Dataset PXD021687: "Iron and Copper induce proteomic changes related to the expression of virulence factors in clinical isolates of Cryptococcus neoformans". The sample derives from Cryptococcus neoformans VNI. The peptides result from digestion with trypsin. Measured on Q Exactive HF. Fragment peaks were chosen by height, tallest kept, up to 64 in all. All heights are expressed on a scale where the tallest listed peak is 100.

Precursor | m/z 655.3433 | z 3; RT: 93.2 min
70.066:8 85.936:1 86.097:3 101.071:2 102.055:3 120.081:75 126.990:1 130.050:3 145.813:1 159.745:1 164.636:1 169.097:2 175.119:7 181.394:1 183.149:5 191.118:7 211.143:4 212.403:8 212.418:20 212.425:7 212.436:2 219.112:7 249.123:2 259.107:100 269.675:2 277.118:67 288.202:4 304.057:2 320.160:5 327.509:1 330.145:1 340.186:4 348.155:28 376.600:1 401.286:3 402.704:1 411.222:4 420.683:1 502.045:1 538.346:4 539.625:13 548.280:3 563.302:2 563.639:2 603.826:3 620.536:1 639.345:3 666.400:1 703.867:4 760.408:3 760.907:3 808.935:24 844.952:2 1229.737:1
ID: (ac)-SFAPLEAHQQFQHILR 99%
Chemical formula: C90H134N26O24 | Matched intensity: 88% | Protein's organism: Cryptococcus neoformans | Order taken from the database: H8-F11
Peak identities: y1 +R at 175.119; y2 +L at 288.202; y3 +I at 401.286; y4 +H at 538.346; y4++ at 269.675; y5 +Q at 666.400; y9++ at 603.826; y10++ +A at 639.345; y11++ +E at 703.867; y12++ +L at 760.408; y13++ +P at 808.935; y13+++ at 539.625; y14+++ +A at 563.302; b1 +(ac)-S at 130.050; b2 +F at 277.118; b3 +A at 348.155; b2-H2O at 259.107; b3-H2O at 330.145; a1 at 102.055; a2 at 249.123; a3 at 320.160; internal AP at 169.097; internal PL-CO at 183.149; internal FA-CO at 191.118; internal PL at 211.143; internal FA at 219.112; internal PLE at 340.186; internal APLE at 411.222; internal PLEAH at 548.280; immonium P at 70.066; immonium L/I at 86.097; immonium Q at 101.071; immonium F at 120.081; y14+++ isotope at 563.639; y12++ isotope at 760.907